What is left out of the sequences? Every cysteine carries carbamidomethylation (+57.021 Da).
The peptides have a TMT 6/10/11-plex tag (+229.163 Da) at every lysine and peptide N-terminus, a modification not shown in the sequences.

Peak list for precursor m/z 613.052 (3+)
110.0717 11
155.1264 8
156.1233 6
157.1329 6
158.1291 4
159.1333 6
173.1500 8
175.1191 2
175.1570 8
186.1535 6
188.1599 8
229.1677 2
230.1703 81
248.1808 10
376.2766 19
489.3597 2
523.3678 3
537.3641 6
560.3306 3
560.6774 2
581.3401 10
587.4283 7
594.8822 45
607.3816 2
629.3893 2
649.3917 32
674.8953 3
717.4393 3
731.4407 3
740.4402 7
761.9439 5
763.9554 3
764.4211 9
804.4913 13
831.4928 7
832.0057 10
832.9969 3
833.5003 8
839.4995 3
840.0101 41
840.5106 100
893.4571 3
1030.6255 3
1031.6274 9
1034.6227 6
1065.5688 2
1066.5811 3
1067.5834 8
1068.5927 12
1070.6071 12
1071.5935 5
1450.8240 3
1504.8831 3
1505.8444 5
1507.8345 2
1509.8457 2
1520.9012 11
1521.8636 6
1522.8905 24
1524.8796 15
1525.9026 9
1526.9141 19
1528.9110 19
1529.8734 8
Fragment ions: 376.2766: y1+ +K, 489.3597: y2+ +L, 649.3917: y3+ +C, 764.4211: y4+ +D, 893.4571: y5+ +E, 587.4283: b1+ +K, 537.3641: b3++ +KE, 594.8822: b4++ +D, 674.8953: b5++ +C, 731.4407: b6++ +L, 607.3816: p-NH3+++, 230.1703: whole tag
Match: KKEDCLK (99%)
Modified residues: only the fixed ones
Formula: C70[13C]16H149N15[15N]4O21S
Calculated mass: 1836.1314 Da
Backbone bonds with an ion: 6 of 6
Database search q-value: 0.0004
Observed mass: 1836.134 Da

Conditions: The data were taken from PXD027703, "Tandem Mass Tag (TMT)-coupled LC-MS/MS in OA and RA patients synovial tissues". Source organism: Homo sapiens. Recorded for this sample: run type: fraction series; material: synovial tissue; mixed groups: rheumatoid arthritis pools and osteoarthritis pools; extract: high pH reversed-phase peptide fraction. Protease: trypsin. Measured on Q Exactive (HCD).